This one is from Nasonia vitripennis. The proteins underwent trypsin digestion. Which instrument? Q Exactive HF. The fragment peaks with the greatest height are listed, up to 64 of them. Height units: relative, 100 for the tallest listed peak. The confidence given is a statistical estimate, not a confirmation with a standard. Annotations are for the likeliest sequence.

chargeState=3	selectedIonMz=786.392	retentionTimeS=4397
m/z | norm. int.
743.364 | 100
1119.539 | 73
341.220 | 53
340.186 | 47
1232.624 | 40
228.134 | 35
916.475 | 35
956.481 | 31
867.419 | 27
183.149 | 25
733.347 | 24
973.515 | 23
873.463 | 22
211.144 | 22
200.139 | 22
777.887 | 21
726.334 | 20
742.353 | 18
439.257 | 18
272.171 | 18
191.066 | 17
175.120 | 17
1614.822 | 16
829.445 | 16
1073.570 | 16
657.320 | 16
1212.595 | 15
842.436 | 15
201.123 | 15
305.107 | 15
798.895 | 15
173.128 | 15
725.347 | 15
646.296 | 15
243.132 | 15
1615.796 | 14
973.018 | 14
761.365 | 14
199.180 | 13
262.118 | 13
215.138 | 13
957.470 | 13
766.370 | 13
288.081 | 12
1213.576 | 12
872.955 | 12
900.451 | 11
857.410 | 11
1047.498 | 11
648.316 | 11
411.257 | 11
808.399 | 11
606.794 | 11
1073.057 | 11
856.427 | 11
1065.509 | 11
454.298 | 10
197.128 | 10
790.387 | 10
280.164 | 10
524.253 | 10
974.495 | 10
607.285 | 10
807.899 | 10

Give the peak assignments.
191.066 → y_2+
288.081 → y_3-NH3+
305.107 → y_3+
340.186 → internal-PIE
411.257 → internal-SIPI
439.257 → internal-PIEV
524.253 → b_4+
606.794 → b_10++
646.296 → y_6+
648.316 → b_11-H2O++
657.320 → b_11++
725.347 → y_7-H2O+
726.334 → y_7-NH3+
742.353 → b_13-H2O++
743.364 → y_7+
766.370 → b_6+
798.895 → b_14-H2O++
807.899 → b_14++
808.399 → b_14++ 13C
856.427 → y_8+
867.419 → b_7+
1047.498 → b_9-H2O+
1065.509 → b_9+
1212.595 → b_10+
1614.822 → b_14+

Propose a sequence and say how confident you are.
* KHEELETPTFTTSIPIEVNGD (prob. 99%)